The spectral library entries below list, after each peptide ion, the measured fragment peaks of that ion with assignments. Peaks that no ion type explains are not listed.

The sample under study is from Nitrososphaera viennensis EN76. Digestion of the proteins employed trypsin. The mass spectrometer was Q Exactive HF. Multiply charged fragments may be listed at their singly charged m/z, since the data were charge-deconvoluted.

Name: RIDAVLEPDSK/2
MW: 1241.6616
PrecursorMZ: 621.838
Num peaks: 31
86.097 29 immonium L/I
101.108 3 immonium K
102.055 5 immonium E
112.087 6 immonium R-NH3
129.102 22 y1-H2O
129.114 3 a1
130.086 9 y1-NH3
147.113 23 y1
213.087 9 PD internal
216.134 13 y2-H2O
234.145 76 y2
270.192 3 b2
284.197 27 AVL internal
300.119 9 PDS internal
349.172 5 y3
385.219 19 b3
428.214 13 y4-H2O
446.224 62 y4
456.257 4 b4
555.325 17 b5
557.255 6 y5-H2O
575.268 5 y5
640.415 8 a6
668.409 23 b6
769.456 20 a7
780.425 4 b7-NH3
797.451 100 b7
858.458 4 y8
992.507 4 b9-NH3
1009.531 79 b9
1096.563 11 b10
Conf.: 99%

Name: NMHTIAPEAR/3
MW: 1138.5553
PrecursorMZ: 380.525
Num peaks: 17
84.045 7 immonium E-H2O
86.097 100 immonium L/I
87.056 7 a1
102.055 11 immonium E
110.072 39 immonium H
112.087 4 immonium R-NH3
175.119 16 y1
236.629 38 y4++
246.156 27 y2
319.684 9 y6-H2O++
375.199 14 y3
454.239 5 y4-H2O
472.251 63 y4
484.197 9 b4
543.285 7 y5
579.273 8 b5-H2O
638.359 16 y6-H2O
Conf.: 99%

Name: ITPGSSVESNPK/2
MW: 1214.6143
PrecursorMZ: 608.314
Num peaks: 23
84.081 1 immonium K-NH3
86.097 8 immonium L/I
127.087 1 PG-CO internal
129.102 2 y1-H2O
147.112 2 y1
155.081 9 PG internal
187.144 13 a2
215.139 8 b2
226.154 1 y2-H2O
242.113 4 PGS internal
244.165 6 y2
329.144 1 PGSS internal
428.213 2 y4-NH3
445.240 4 y4
557.254 2 y5-NH3
574.282 6 y5
673.349 4 y6
760.384 5 y7
847.415 10 y8
904.435 23 y9
983.477 14 y10-H2O
1001.489 100 y10
1102.536 5 y11
Conf.: 99%

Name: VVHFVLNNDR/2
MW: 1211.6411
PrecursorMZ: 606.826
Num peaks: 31
86.097 10 immonium L/I
87.056 2 immonium N
110.071 59 immonium H
120.081 4 immonium F
158.092 2 y1-NH3
171.149 15 a2
175.119 19 y1
185.165 6 VL-CO internal
199.144 3 b2
213.159 2 VL internal
237.134 7 VH internal
257.139 15 HF-CO internal
285.134 23 HF internal
318.192 6 b3-H2O
336.202 41 b3
384.202 9 VHF internal
404.188 2 y3
455.276 5 a4
483.271 10 b4
497.286 2 HFVL internal
498.753 2 y8-H2O++
501.204 2 y4-NH3
518.230 9 y4
582.338 3 b5
631.314 30 y5
730.383 58 y6
860.427 3 y7-NH3
877.451 87 y7
997.491 3 y8-NH3
1014.510 100 y8
1113.578 5 y9
Conf.: 99%